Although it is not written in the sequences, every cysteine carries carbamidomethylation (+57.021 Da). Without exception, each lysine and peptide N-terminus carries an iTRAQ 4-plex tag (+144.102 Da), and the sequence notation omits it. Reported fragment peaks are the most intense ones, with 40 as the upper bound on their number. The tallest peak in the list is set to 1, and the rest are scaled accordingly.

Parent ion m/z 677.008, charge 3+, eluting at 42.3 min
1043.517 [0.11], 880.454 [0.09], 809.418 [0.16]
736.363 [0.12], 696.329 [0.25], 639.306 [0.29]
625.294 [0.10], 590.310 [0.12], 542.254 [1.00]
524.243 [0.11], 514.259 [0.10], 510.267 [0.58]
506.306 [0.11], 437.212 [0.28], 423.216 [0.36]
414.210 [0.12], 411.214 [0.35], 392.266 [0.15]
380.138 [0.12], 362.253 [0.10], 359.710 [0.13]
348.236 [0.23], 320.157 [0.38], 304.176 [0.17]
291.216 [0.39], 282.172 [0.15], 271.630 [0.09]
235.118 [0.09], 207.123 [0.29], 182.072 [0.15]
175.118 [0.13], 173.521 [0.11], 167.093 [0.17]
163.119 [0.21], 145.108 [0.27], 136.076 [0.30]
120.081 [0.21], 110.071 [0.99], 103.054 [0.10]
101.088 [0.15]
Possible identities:
1. HEMPPHIYAIADTAYR - 99%
Modified residues: only the fixed ones
Calculated monoisotopic mass: 2028.0009 Da
Explained intensity: 67%
Bonds covered: 13 of 15
From protein: Myosin-11 (MYH11, P35749)
Taxon: Homo sapiens
Peak assignments: 110.071 = Imm-H | 136.076 = Imm-Y | 145.108 = whole tag | 175.118 = y1 | 207.123 = internal PH-CO | 235.118 = internal PH | 271.630 = b3 2+ | 282.172 = b1 | 320.157 = b4 2+ | 411.214 = b2 | 437.212 = b6 2+ | 510.267 = y4 | 514.259 = a3 | 524.243 = b3-H2O | 542.254 = b3 | 625.294 = y5 | 639.306 = b4 | 696.329 = y6 | 736.363 = b5 | 809.418 = y7 | 880.454 = y8 | 1043.517 = y9

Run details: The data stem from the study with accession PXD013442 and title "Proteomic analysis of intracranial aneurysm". Sample origin: Homo sapiens. The sample: material: brain vessel tissue; groups in itraq mix: control and three intracranial aneurysm subgroups (pooled). Digest: trypsin. Setup: LTQ Orbitrap, HCD.